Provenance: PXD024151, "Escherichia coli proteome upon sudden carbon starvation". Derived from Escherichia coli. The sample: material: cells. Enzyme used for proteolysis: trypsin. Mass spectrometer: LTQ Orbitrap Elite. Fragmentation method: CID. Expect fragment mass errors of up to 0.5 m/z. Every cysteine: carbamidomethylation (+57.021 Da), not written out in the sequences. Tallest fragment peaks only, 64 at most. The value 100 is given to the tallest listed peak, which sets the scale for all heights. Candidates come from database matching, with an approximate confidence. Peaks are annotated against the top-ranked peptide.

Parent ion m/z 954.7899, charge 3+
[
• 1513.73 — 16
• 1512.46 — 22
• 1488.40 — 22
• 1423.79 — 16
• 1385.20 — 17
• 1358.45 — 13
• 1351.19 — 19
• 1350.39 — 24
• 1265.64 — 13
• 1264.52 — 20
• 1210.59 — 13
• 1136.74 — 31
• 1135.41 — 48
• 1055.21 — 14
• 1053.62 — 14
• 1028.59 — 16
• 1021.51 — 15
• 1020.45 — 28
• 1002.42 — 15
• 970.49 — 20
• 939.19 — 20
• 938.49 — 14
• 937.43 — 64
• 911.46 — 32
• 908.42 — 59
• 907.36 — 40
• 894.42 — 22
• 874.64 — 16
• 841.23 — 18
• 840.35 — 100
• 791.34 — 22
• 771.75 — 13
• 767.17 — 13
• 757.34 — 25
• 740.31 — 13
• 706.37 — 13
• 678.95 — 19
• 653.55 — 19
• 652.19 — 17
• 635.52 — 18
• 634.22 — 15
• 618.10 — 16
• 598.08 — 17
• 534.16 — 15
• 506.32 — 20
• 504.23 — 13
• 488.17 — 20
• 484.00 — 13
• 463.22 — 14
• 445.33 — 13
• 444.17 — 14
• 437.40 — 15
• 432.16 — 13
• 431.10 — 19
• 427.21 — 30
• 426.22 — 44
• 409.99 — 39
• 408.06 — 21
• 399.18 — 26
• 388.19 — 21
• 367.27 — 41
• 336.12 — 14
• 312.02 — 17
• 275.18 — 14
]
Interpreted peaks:
m/z 388.19: y3
m/z 444.17: b5
m/z 652.19: b8-NH3
m/z 740.31: y15^2
m/z 791.34: b18-H2O^2
m/z 907.36: y8
m/z 1002.42: y9-H2O
m/z 1020.45: y9
m/z 1021.51: y9+i
m/z 1135.41: y10
m/z 1350.39: y13
m/z 1351.19: y13+i
m/z 1358.45: b29^2
m/z 1512.46: b17
Best hit: GNNASPAGSGNTKNNGASGADINNYAGQIK (0.90)
PTMs: none | Explained intensity: 22% | Bond coverage: 8 of 29 | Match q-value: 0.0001 | Protein match: Tol-Pal system protein TolA (tolA, P19934) | Protein positions: 316-345 | Organism: Escherichia coli | Order not shown by the fragments: G1-S5, P6-N15, G16-A17, S18-A20, N23-G27, Q28-I29